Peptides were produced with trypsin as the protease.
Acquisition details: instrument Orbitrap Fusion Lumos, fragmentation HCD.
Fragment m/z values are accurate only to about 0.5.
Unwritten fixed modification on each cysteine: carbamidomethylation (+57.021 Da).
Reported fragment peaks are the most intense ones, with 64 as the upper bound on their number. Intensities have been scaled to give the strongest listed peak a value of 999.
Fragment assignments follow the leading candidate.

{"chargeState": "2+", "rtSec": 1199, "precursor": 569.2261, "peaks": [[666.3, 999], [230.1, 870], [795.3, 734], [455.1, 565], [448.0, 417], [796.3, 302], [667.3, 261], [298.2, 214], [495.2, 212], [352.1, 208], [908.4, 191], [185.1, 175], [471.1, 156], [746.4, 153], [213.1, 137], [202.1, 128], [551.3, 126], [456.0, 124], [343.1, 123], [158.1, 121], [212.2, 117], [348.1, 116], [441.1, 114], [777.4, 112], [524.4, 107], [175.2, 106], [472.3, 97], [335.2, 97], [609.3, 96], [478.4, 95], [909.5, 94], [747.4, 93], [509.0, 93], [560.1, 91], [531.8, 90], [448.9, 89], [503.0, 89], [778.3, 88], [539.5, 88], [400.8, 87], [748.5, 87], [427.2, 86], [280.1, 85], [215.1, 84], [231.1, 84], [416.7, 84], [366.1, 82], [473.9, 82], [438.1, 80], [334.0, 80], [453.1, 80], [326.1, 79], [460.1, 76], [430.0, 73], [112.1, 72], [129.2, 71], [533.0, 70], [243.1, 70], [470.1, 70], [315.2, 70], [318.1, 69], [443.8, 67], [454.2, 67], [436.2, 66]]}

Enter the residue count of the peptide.
The peptide is 9 residues long.

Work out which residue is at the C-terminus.
Arginine, written R.

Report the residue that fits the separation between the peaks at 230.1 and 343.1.
Measured gap 113.0 versus residue mass 113.1: a match to leucine or isoleucine (L/I).

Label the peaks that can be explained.
175.2 y1 +R, 335.2 y2 +C, 495.2 y3 +C, 609.3 y4 +N, 666.3 y5 +G, 795.3 y6 +E, 908.4 y7 +L, 230.1 b2 +DN, 343.1 b3 +L, 158.1 y1-NH3, 318.1 y2-NH3, 212.2 b2-H2O, 213.1 b2-NH3, 326.1 b3-NH3, 202.1 a2, 315.2 a3, 455.1 y7²⁺ or b4-NH3, 560.1 precursor-H2O²⁺, 667.3 y5 iso1, 796.3 y6 iso1, 909.5 y7 iso1

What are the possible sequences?
- DNLEGNCCR, confident, 99%

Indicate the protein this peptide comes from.
Flagellum targeting protein kharon1 (Tb10.6k15.1500, Q38A80), residues 138 to 146.